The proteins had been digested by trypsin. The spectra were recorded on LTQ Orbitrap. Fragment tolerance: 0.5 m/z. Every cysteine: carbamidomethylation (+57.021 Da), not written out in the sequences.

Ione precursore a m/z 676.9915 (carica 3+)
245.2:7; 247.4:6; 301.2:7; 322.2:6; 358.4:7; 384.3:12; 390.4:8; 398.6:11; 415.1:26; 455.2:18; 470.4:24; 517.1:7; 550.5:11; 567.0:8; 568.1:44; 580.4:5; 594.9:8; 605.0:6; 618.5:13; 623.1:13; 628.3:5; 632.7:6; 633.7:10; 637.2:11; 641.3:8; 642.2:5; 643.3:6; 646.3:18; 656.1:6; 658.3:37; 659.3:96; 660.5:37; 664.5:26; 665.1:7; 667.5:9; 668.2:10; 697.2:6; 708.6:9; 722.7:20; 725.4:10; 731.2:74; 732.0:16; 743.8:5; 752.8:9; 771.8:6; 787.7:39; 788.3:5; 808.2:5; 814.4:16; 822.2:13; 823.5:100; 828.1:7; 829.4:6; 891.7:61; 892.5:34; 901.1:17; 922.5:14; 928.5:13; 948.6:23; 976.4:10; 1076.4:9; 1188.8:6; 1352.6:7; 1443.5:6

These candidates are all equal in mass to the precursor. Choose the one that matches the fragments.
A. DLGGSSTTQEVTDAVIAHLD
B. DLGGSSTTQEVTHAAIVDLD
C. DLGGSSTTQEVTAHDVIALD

A, which is DLGGSSTTQEVTDAVIAHLD. Match counts for b and y ions: 12 for A, 8 for B and 8 for C.

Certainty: 99%
Peak assignments:
  384.3 y3
  455.2 y4
  568.1 y5
  667.5 y6
  656.1 y12^2
  901.1 y18^2
  517.1 b6
  618.5 b7
  976.4 b10
  646.3 b13^2
  731.2 b15^2
  787.7 b16^2
  823.5 b17^2
  891.7 b18^2
  829.4 b9-H2O
  637.2 b13-H2O^2
  814.4 b17-H2O^2
  948.6 b19^2 or y19-H2O^2